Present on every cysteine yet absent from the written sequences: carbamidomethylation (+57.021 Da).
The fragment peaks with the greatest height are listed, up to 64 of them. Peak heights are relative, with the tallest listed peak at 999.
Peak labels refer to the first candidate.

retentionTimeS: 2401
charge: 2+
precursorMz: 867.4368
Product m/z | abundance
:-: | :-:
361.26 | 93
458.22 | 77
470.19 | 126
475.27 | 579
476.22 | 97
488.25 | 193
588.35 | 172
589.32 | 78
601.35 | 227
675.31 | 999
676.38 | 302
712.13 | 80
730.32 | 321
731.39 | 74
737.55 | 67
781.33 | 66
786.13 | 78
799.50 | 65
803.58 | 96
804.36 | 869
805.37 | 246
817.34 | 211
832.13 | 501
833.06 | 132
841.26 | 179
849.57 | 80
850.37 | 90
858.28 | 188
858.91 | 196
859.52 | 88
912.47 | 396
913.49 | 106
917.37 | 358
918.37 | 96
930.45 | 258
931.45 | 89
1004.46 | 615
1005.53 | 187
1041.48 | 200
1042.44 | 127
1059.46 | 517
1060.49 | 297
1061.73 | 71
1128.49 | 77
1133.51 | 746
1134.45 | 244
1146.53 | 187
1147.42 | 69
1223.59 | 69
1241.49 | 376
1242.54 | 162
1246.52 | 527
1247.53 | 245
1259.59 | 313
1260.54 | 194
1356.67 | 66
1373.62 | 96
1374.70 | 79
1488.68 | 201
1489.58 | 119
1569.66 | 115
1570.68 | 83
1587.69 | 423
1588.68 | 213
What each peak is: {"361.26": "y3 +DVK", "475.27": "y4 +N", "588.35": "y5 +L", "675.31": "y6 +S", "804.36": "y7 +E", "917.37": "y8 +I", "1004.46": "y9 +S", "1133.51": "y10 +E", "1246.52": "y11 +I", "803.58": "y14^2+ +MDI", "488.25": "b5", "601.35": "b6 +I", "730.32": "b7 +E", "817.34": "b8 +S", "930.45": "b9 +I", "1059.46": "b10 +E", "1146.53": "b11 +S", "1259.59": "b12 +L", "1373.62": "b13 +N", "1488.68": "b14 +D", "1587.69": "b15 +V", "458.22": "y4-NH3", "470.19": "b5-H2O", "799.50": "b8-H2O", "912.47": "b9-H2O", "1041.48": "b10-H2O", "1128.49": "b11-H2O", "1241.49": "b12-H2O", "1356.67": "b13-NH3", "1569.66": "b15-H2O", "858.28": "prec-H2O^2+", "476.22": "y4 M+1", "589.32": "y5 M+1", "676.38": "y6 M+1", "731.39": "b7 M+1", "805.37": "y7 M+1", "913.49": "b9-H2O M+1", "918.37": "y8 M+1", "931.45": "b9 M+1", "1005.53": "y9 M+1", "1042.44": "b10-H2O M+1", "1060.49": "b10 M+1", "1134.45": "y10 M+1", "1147.42": "b11 M+1", "1242.54": "b12-H2O M+1", "1247.53": "y11 M+1", "1260.54": "b12 M+1", "1374.70": "b13 M+1", "1489.58": "b14 M+1", "1588.68": "b15 M+1"}
Interpretation: GAMDIIESIESLNDVK
Probability: 99%
Modified residues: none; Formula: C73H124N18O28S; Matched intensity: 88%; Backbone bonds with an ion: 12 of 15; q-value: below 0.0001; Protein: NAD(P)H-dependent oxidoreductase subunit E (B2M23_19315, A0AAC9QXI3); Residues: 18-33; Measured neutral mass: 1732.859 Da

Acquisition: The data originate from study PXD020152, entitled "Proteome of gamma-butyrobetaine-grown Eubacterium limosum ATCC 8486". Organism of origin: Eubacterium limosum. Experimental condition: strain: ATCC 8486; genome: CP019962.1; material: cells; treatment: gamma-butyrobetaine as growth substrate; dose: 50 mM; medium: defined anaerobic low salt medium. Enzyme used for proteolysis: trypsin. What were the spectra measured on? Orbitrap Fusion. Low-resolution MS/MS; allow 0.5 m/z on fragment masses.